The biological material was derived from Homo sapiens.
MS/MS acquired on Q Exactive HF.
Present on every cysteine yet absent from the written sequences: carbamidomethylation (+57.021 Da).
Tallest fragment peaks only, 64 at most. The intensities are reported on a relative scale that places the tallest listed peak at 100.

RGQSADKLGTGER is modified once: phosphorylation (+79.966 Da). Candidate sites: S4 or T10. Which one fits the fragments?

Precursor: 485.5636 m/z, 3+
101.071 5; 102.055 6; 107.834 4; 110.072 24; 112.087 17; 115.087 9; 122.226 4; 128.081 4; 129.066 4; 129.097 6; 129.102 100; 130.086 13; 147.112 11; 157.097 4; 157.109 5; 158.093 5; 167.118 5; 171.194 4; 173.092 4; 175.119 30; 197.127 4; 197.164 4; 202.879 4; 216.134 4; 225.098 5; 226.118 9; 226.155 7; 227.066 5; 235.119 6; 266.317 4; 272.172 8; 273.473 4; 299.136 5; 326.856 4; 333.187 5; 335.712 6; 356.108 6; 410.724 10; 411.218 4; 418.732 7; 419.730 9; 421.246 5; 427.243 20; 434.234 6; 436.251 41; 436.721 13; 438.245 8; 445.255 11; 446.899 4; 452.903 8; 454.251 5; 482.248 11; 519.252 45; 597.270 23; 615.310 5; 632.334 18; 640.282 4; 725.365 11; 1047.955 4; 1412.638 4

The site is S4, that is, RGQS[+79.9663]ADKLGTGER. y8^2+ at 438.245, y5 at 519.252 and y6 at 632.334 will fit S4 but will not fit T10.

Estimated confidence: high
Fragment matches:
| m/z | ion |
|---|---|
| 175.119 | y1 |
| 519.252 | y5 |
| 632.334 | y6 |
| 438.245 | y8^2+ |
| 157.109 | y1-H2O |
| 158.093 | y1-NH3 |
| 615.310 | y6-NH3 |
| 411.218 | b4-H3PO4 |
| 482.248 | b5-H3PO4 |
| 597.270 | b6-H3PO4 |
| 299.136 | b6-H3PO4^2+ |
| 725.365 | b7-H3PO4 |
| 419.730 | b8-H3PO4^2+ |
| 452.903 | prec-H3PO4^3+ |
| 101.071 | immonium Q |
| 102.055 | immonium E |
| 112.087 | immonium R-NH3 |